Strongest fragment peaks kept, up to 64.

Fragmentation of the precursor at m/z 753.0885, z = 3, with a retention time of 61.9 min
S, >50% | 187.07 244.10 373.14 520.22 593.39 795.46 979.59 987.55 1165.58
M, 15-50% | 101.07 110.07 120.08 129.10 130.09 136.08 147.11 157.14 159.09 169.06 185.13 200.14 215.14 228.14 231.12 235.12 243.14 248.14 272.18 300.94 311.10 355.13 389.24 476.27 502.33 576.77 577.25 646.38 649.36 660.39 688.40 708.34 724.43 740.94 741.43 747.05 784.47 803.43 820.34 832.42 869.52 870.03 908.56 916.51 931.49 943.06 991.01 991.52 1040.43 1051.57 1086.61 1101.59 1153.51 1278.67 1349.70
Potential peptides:
- T[+27.9949]GGEFGLPHGLAIAIAMPHVIK - uncertain, 45%
- [+27.9949]-TGGEFGLPHGLAIAIAMPHVIK - uncertain, 40%
The site of the modification is ambiguous.
Source protein: Aldehyde-alcohol dehydrogenase (adhE, A0AB35G039) | Residues: 769-790 | Species: Leuconostoc gelidum | Neutral mass: 2256.244 Da
Peak assignments (first sequence):
147.11	y1
593.39	y5
724.43	y6
795.46	y7
908.56	y8
979.59	y9
784.47	y15++
869.52	y17++
943.06	y18++
187.07	b2
244.10	b3
373.14	b4
1165.58	b12
1278.67	b13
1349.70	b14
129.10	y1-H2O
130.09	y1-NH3
169.06	b2-H2O
355.13	b4-H2O
157.14	internal LA-CO
185.13	internal LA
235.12	internal PH
476.27	internal PHGLA
110.07	immonium H
120.08	immonium F
870.03	y17++ isotope

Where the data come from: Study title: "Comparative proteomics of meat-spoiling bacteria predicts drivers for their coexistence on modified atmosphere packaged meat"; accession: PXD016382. Protein digestion was performed with trypsin. Recorded with HCD fragmentation (instrument: Q Exactive HF-X).